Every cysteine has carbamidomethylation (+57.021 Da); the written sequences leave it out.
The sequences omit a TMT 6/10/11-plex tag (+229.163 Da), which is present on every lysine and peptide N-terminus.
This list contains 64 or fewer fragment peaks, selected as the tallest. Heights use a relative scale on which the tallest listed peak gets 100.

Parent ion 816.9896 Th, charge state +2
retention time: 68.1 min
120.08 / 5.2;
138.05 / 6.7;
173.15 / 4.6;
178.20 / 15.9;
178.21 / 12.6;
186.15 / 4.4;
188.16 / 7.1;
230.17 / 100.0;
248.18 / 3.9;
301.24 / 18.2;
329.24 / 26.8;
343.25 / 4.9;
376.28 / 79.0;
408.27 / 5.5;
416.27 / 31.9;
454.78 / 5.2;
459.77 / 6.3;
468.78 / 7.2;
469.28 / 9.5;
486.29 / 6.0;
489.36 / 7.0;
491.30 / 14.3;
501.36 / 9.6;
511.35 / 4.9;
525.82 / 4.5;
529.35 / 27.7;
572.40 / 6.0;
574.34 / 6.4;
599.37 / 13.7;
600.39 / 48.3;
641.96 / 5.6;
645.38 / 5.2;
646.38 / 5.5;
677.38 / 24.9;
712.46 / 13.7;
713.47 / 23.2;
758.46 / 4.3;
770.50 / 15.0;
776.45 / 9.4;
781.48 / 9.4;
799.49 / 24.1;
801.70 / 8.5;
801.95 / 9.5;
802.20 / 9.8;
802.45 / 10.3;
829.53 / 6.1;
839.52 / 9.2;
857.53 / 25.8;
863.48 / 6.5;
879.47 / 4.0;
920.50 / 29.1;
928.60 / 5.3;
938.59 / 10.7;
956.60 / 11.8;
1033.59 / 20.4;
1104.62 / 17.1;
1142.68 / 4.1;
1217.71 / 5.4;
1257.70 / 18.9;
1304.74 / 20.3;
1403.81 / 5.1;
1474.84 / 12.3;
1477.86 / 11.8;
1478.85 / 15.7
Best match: VSLALGSVWDK
Match confidence: 99%
Modified residues: only the fixed ones
Calculated mass: 1631.9652 Da
Precursor mass error: -0.4 ppm
Bonds covered: 10 of 10
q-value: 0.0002
From protein: Glucosidase II alpha-subunit (Q9R1N7)
Position in protein: 9-19
Observed mass: 1631.965 Da
Order taken from the database: none
Explained peaks: 230.17 whole tag | 301.24 a1+ | 329.24 b1+ | 376.28 y1+ | 416.27 b2+ | 491.30 y2+ | 501.36 a3+ | 511.35 b3-H2O+ | 529.35 b3+ | 572.40 a4+ | 600.39 b4+ | 677.38 y3+ | 713.47 b5+ | 770.50 b6+ | 776.45 y4+ | 829.53 a7+ | 839.52 b7-H2O+ | 857.53 b7+ | 863.48 y5+ | 920.50 y6+ | 928.60 a8+ | 938.59 b8-H2O+ | 956.60 b8+ | 1033.59 y7+ | 1104.62 y8+ | 1142.68 b9+ | 1217.71 y9+ | 1257.70 b10+ | 1304.74 y10+
Further peaks fit a co-eluting peptide: AQGLISHIIYAQTLAM(ox)DK (3+, m/z 816.46): 486.29 b3+ | 599.37 b4+ | 712.46 b5+ | 799.49 b6+

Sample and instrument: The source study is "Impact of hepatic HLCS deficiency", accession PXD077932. The sample was taken from Mus musculus. Experimental condition: run type: fraction series; material: liver; genotype: Hlcs floxed; time: 24 h fasted; tmt mix: eGFP-injected control and iCre-injected Hlcs liver knockout; fraction: 12. The proteins had been digested by trypsin. How were the spectra acquired? On Orbitrap Fusion Lumos, using HCD.